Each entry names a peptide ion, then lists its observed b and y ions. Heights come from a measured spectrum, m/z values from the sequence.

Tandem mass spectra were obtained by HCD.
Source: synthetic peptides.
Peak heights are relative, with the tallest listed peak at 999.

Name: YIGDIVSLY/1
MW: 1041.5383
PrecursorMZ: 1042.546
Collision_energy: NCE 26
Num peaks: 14
182.081 18 y_1
277.155 185 b_2
295.165 85 y_2
334.176 43 b_3
382.197 73 y_3
449.203 993 b_4
481.266 135 y_4
562.287 895 b_5
594.350 60 y_5
661.356 999 b_6
748.388 886 b_7
766.398 60 y_7
861.472 623 b_8
879.482 25 y_8

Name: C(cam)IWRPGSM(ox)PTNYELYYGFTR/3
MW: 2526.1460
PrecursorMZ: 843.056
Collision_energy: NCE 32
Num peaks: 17
175.119 406 y_1
274.122 283 b_2
429.208 106 b_7²⁺
480.257 458 y_4
616.302 623 b_4
643.320 647 y_5
740.329 143 b_12²⁺
762.362 113 y_12²⁺
806.383 999 y_6
857.409 176 b_7
919.467 780 y_7
956.433 77 y_16²⁺
1004.444 586 b_8
1048.510 682 y_8
1127.523 287 y_18²⁺
1325.616 489 y_10
1523.717 115 y_12

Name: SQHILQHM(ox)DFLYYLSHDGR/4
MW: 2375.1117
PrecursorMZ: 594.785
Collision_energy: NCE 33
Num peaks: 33
175.119 103 y_1
216.098 167 b_2
232.140 447 y_2
242.617 299 y_4²⁺
286.133 246 y_5²⁺
342.675 125 y_6²⁺
347.167 227 y_3
353.157 222 b_3
422.725 79 b_7²⁺
424.206 80 y_7²⁺
424.212 80 y_10³⁺
466.241 130 b_4
484.226 293 y_4
496.243 40 b_8²⁺
505.738 219 y_8²⁺
553.756 179 b_9²⁺
557.252 73 y_13³⁺
562.280 130 y_9²⁺
571.258 999 y_5
627.290 395 b_10²⁺
635.814 27 y_10²⁺
637.633 30 y_15³⁺
675.328 28 y_16³⁺
683.832 329 b_11²⁺
684.342 682 y_6
693.328 38 y_11²⁺
707.383 116 b_6
765.364 187 b_12²⁺
835.375 35 y_13²⁺
846.896 70 b_13²⁺
847.406 443 y_7
1010.469 269 y_8
1123.553 75 y_9

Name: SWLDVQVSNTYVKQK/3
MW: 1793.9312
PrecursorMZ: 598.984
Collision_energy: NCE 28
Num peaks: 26
147.113 31 y_1
274.119 586 b_2
275.171 35 y_2
383.727 3 y_6²⁺
387.203 31 b_3
403.266 61 y_3
484.264 21 y_8²⁺
502.230 26 b_4
502.335 34 y_4
533.798 35 y_9²⁺
597.828 110 y_10²⁺
601.298 15 b_5
647.362 165 y_11²⁺
665.398 19 y_5
704.875 399 y_12²⁺
729.357 9 b_6
761.417 999 y_13²⁺
766.446 25 y_6
828.425 5 b_7
854.457 15 y_14²⁺
880.489 36 y_7
967.521 147 y_8
1066.589 85 y_9
1194.648 29 y_10
1293.716 4 y_11
1408.743 3 y_12

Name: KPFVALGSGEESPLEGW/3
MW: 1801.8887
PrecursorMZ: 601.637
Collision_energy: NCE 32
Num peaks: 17
205.097 873 y_1
226.155 93 b_2
262.119 999 y_2
373.223 41 b_3
391.161 80 y_3
472.292 112 b_4
543.329 149 b_5
601.298 396 y_5
601.806 90 b_12²⁺
650.333 112 b_13²⁺
656.413 236 b_6
706.875 76 b_14²⁺
713.434 30 b_7
771.396 27 b_15²⁺
986.531 34 b_10
1115.573 57 b_11
1202.605 117 b_12